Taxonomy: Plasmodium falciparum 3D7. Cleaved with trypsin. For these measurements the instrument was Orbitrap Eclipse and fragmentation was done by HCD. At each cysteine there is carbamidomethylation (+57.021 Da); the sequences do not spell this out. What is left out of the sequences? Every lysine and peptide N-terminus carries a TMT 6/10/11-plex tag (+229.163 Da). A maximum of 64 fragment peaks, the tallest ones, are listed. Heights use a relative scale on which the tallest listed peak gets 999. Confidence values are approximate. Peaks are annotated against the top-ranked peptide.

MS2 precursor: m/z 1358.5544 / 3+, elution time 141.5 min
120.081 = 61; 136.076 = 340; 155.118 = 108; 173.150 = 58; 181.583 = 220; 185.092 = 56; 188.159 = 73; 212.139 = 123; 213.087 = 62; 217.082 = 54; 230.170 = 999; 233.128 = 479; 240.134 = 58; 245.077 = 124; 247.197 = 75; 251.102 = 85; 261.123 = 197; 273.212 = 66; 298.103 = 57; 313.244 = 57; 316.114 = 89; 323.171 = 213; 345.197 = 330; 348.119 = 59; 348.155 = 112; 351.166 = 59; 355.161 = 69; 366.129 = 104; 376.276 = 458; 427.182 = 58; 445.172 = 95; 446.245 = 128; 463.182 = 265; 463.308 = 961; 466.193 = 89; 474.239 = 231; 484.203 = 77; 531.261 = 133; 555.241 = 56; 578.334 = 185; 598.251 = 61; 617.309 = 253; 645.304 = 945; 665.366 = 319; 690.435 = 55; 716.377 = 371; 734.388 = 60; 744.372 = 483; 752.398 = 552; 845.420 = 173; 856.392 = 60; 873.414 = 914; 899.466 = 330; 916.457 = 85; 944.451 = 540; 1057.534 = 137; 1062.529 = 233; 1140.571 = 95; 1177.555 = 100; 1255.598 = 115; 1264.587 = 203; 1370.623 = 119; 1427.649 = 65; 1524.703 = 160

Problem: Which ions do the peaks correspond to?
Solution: 376.276 is y1 +K, 463.308 is y2 +S, 578.334 is y3 +D, 665.366 is y4 +S, 752.398 is y5 +S, 899.466 is y6 +F, 1062.529 is y7 +Y, 1177.555 is y8 +D, 1264.587 is y9 +S, 1427.649 is y10 +Y, 1524.703 is y11 +P, 345.197 is b1 +D, 474.239 is b2 +E, 531.261 is b3 +G, 645.304 is b4 +N, 744.372 is b5 +V, 873.414 is b6 +E, 944.451 is b7 +A, 1057.534 is b8 +L, 734.388 is y5-H2O, 856.392 is b6-NH3, 1140.571 is b9-H3PO4, 1255.598 is b10-H3PO4, 1370.623 is b11-H3PO4, 446.245 is a2, 617.309 is a4, 716.377 is a5, 845.420 is a6, 916.457 is a7, 185.092 is internal DP-CO, 213.087 is internal DP, 233.128 is internal PY-CO, 251.102 is internal YS, 261.123 is internal PY, 298.103 is internal GEE-H2O, 316.114 is internal GEE, 348.119 is internal YSD-H2O, 348.155 is internal PYS, 366.129 is internal YSD, 463.182 is internal DPYS, 120.081 is F immonium, 136.076 is Y immonium, 230.170 is intact tag

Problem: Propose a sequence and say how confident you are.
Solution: DEGNVEALT(+79.97)DDGEEGS(+79.97)INEADPYSDYFSSDSK - 98%

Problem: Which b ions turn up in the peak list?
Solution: b1, b2, b3, b4, b5, b6, b7 and b8.

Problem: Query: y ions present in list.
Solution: y1, y2, y3, y4, y5, y6, y7, y8, y9, y10 and y11.

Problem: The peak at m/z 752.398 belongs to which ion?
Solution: What appears at m/z 752.398 is y5, namely the last 5 residues (SSDSK), charge 1+.

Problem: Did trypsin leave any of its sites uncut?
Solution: Count: 0.